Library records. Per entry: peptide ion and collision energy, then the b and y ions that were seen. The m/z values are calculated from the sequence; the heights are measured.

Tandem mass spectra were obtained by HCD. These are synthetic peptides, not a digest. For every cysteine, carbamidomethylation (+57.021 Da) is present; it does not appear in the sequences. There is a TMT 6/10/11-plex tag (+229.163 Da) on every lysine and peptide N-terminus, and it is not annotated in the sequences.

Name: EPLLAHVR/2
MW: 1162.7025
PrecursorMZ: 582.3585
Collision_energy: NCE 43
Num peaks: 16
175.119 100 y1
274.187 14 y2
359.213 83 b1
403.256 3 y7 2+
411.246 12 y3
445.768 11 b6 2+
456.266 13 b2
482.283 9 y4
495.303 2 b7 2+
569.350 38 b3
595.367 10 y5
682.434 51 b4
708.452 6 y6
753.471 58 b5
805.504 63 y7
890.530 4 b6

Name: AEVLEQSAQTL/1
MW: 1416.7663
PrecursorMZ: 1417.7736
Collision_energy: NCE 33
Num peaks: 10
301.207 16 b1
430.250 59 b2
529.318 75 b3
642.402 73 b4
771.445 100 b5
899.504 72 b6
986.536 52 b7
1057.573 35 b8
1185.631 40 b9
1286.679 14 b10

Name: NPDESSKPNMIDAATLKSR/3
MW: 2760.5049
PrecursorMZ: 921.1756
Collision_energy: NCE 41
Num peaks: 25
175.119 27 y1
262.151 9 y2
344.213 100 b1
441.266 7 b2
488.311 13 y7 2+
556.293 37 b3
602.367 7 y9 2+
608.832 18 b7 2+
619.409 7 y3
685.335 12 b4
732.493 7 y4
772.367 6 b5
779.900 7 b10 2+
833.541 5 y5
859.399 6 b6
893.956 8 b12 2+
904.578 11 y6
952.064 4 y13 2+
975.615 58 y7
1090.642 14 y8
1103.617 7 y16 2+
1203.726 7 y9
1209.657 7 y18 2+
1334.766 4 y10
1545.862 11 y12

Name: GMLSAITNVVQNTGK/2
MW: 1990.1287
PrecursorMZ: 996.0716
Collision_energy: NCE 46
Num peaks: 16
287.192 71 b1
376.276 21 y1
418.232 92 b2
433.297 29 y2
531.316 61 b3
534.345 18 y3
618.348 100 b4
648.388 13 y4
689.385 86 b5
776.446 8 y5
802.469 32 b6
875.515 7 y6
903.517 13 b7
1017.560 19 b8
1088.626 2 y8
1116.628 5 b9

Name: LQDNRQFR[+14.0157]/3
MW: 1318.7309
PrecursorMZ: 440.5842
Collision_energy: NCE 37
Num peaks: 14
189.135 18 y1
310.685 1 y4 2+
336.203 8 y2
343.254 16 b1
367.706 100 y5 2+
425.220 1 y6 2+
428.746 4 b5 2+
464.262 10 y3
471.313 11 b2
489.249 4 y7 2+
492.775 2 b6 2+
566.309 2 b7 2+
586.340 41 b3
700.383 3 b4

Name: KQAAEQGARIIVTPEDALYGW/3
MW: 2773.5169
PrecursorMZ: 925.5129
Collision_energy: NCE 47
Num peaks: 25
205.097 94 y1
262.119 100 y2
294.218 17 b1 2+
358.247 29 b2 2+
393.766 34 b3 2+
429.284 22 b4 2+
493.805 48 b5 2+
557.835 31 b6 2+
586.345 51 b7 2+
587.428 55 b1
621.864 38 b8 2+
699.915 51 b9 2+
715.487 26 b2
756.457 14 b10 2+
786.524 18 b3
812.999 35 b11 2+
857.561 18 b4
862.533 15 b12 2+
913.057 6 b13 2+
986.604 18 b5
1026.104 5 b15 2+
1083.618 26 b16 2+
1114.662 11 b6
1171.684 6 b7
1242.721 6 b8

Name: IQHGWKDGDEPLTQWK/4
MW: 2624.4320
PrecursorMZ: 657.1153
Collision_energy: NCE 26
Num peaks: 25
281.681 6 y2 2+
345.710 9 y3 2+
376.276 54 y1
396.234 11 y4 2+
441.924 6 b7 3+
499.273 23 b9 3+
501.303 11 y6 2+
542.288 31 b10 3+
562.355 100 y2
574.639 57 b11 3+
608.372 3 b3
612.333 71 b12 3+
646.016 37 b13 3+
662.382 11 b7 2+
688.702 31 b14 3+
690.414 40 y3
748.407 23 b9 2+
750.728 6 b15 3+
791.461 31 y4
812.928 49 b10 2+
861.454 6 b11 2+
917.996 54 b12 2+
968.520 17 b13 2+
1001.598 3 y6
1032.549 20 b14 2+

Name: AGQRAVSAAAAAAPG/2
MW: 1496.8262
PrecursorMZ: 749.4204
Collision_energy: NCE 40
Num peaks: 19
173.092 89 y2
244.129 8 y3
301.207 3 b1
450.267 3 b7 2+
485.785 12 b8 2+
486.287 6 b3
521.304 50 b9 2+
556.822 100 b10 2+
592.341 94 b11 2+
627.859 33 b12 2+
642.388 2 b4
663.378 3 b13 2+
970.563 2 b8
1041.600 3 b9
1112.637 5 b10
1140.612 1 y13
1183.674 5 b11
1254.712 5 b12
1325.749 2 b13

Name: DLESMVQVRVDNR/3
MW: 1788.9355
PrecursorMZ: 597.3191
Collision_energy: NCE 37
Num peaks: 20
175.119 33 y1
289.162 100 y2
345.197 16 b1
404.189 2 y3
443.746 3 y7 2+
458.281 8 b2
503.257 7 y4
587.324 18 b3
602.317 7 y10 2+
644.350 11 b9 2+
659.358 4 y5
666.838 5 y11 2+
674.356 33 b4
693.884 3 b10 2+
723.380 20 y12 2+
751.398 94 b11 2+
805.396 30 b5
808.419 15 b12 2+
904.465 11 b6
1032.523 4 b7

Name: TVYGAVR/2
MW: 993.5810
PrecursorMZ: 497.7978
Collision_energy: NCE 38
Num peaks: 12
175.119 100 y1
274.187 5 y2
331.218 26 b1
345.224 3 y3
402.246 9 y4
430.286 29 b2
565.309 19 y5
593.350 15 b3
650.371 76 b4
664.378 23 y6
721.408 94 b5
820.477 22 b6

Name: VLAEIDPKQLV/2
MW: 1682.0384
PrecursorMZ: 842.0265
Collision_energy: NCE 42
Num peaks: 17
231.170 7 y2
329.239 84 b1
442.323 49 b2
513.360 34 b3
642.402 53 b4
662.916 9 b8 2+
716.487 7 y4
726.945 7 b9 2+
755.486 12 b5
783.487 3 b10 2+
813.540 100 y5
870.513 60 b6
928.567 5 y6
1041.651 2 y7
1170.693 2 y8
1241.730 2 y9
1354.814 2 y10

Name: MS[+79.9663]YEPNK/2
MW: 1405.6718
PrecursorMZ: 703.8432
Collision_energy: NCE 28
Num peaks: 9
361.211 29 b1
376.276 21 y1
490.319 2 y2
528.209 12 b2
587.371 100 y3
716.414 17 y4
820.315 31 b4
879.477 34 y5
1031.411 3 b6

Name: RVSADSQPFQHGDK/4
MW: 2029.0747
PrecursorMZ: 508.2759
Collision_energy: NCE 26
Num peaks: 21
343.195 58 y4 2+
376.276 14 y1
379.722 41 b5 2+
407.224 5 y5 2+
423.238 4 b6 2+
487.267 100 b7 2+
491.303 20 y2
494.927 37 b11 3+
513.934 20 b12 3+
529.285 24 y7 2+
535.793 7 b8 2+
548.324 88 y3
552.276 13 b13 3+
609.327 45 b9 2+
636.830 23 y9 2+
673.357 92 b10 2+
685.383 42 y4
694.344 3 y10 2+
773.378 3 y12 2+
813.442 6 y5
973.526 4 b7

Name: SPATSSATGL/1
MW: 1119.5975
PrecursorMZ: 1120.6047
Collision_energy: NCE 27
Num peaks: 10
317.202 58 b1
485.292 38 b3
586.340 52 b4
636.320 7 y7
673.372 38 b5
760.404 46 b6
804.410 91 y9
831.441 100 b7
932.489 100 b8
989.510 32 b9